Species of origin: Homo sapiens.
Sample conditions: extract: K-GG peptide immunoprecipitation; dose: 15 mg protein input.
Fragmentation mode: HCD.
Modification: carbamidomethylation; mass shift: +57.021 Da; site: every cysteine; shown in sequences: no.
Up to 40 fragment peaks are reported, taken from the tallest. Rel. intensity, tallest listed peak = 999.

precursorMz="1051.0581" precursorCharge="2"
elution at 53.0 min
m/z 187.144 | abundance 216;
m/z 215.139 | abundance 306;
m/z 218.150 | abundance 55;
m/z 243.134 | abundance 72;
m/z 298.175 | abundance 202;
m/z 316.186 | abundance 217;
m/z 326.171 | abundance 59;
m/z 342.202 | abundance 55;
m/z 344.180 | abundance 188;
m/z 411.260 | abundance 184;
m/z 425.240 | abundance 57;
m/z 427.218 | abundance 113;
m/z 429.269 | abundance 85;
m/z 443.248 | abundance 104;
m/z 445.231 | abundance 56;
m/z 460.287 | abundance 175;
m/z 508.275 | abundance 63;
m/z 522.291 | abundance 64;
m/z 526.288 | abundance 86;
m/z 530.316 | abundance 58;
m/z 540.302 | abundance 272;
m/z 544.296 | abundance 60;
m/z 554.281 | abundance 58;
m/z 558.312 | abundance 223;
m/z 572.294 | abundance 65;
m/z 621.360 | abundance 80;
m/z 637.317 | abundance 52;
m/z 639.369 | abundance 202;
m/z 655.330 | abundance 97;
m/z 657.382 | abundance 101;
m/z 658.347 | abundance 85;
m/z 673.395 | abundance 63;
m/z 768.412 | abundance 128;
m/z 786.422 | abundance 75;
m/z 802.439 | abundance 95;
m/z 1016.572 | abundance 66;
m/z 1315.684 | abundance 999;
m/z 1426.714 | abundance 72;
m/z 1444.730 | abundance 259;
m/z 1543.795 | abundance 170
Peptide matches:
1. TITLEVEPSDTIEN[Deamidated]VKAKI	90%
Modified residues: deamidation on N14 | Monoisotopic mass: 2100.1202 Da | Backbone bonds with an ion: 6 of 18 | Neutral mass: 2100.102 Da
Interpreted peaks:
m/z 187.144 | abundance 216 | assignment a2;
m/z 215.139 | abundance 306 | assignment b2;
m/z 218.150 | abundance 55 | assignment ?;
m/z 243.134 | abundance 72 | assignment int LE;
m/z 298.175 | abundance 202 | assignment b3-H2O;
m/z 316.186 | abundance 217 | assignment b3;
m/z 326.171 | abundance 59 | assignment int VEP;
m/z 342.202 | abundance 55 | assignment int LEV;
m/z 344.180 | abundance 188 | assignment int TLE;
m/z 411.260 | abundance 184 | assignment b4-H2O;
m/z 425.240 | abundance 57 | assignment ?;
m/z 427.218 | abundance 113 | assignment ?;
m/z 429.269 | abundance 85 | assignment b4;
m/z 443.248 | abundance 104 | assignment int TLEV;
m/z 445.231 | abundance 56 | assignment ?;
m/z 460.287 | abundance 175 | assignment ?;
m/z 508.275 | abundance 63 | assignment ?;
m/z 522.291 | abundance 64 | assignment ?;
m/z 526.288 | abundance 86 | assignment ?;
m/z 530.316 | abundance 58 | assignment a5;
m/z 540.302 | abundance 272 | assignment b5-H2O;
m/z 544.296 | abundance 60 | assignment ?;
m/z 554.281 | abundance 58 | assignment ?;
m/z 558.312 | abundance 223 | assignment b5;
m/z 572.294 | abundance 65 | assignment ?;
m/z 621.360 | abundance 80 | assignment ?;
m/z 637.317 | abundance 52 | assignment ?;
m/z 639.369 | abundance 202 | assignment b6-H2O;
m/z 655.330 | abundance 97 | assignment ?;
m/z 657.382 | abundance 101 | assignment b6;
m/z 658.347 | abundance 85 | assignment ?;
m/z 673.395 | abundance 63 | assignment ?;
m/z 768.412 | abundance 128 | assignment b7-H2O;
m/z 786.422 | abundance 75 | assignment b7;
m/z 802.439 | abundance 95 | assignment ?;
m/z 1016.572 | abundance 66 | assignment ?;
m/z 1315.684 | abundance 999 | assignment ?;
m/z 1426.714 | abundance 72 | assignment ?;
m/z 1444.730 | abundance 259 | assignment ?;
m/z 1543.795 | abundance 170 | assignment ?